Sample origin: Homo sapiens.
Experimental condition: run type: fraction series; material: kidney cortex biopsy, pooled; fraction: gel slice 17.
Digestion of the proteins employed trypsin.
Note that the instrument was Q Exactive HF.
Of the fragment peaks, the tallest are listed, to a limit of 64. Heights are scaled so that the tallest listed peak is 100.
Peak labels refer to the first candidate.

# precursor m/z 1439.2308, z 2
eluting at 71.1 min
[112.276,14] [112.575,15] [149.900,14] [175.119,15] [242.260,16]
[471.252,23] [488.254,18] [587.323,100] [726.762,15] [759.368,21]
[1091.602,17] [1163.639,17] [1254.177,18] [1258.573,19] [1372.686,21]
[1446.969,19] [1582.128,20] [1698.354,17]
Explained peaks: y1 at 175.119, b5 at 471.252, y5 at 488.254, y6 at 587.323, y8 at 759.368
Call: SALQAIGVEAHQAVMIGDDIVGDVGGAQR
Probability correct: 60%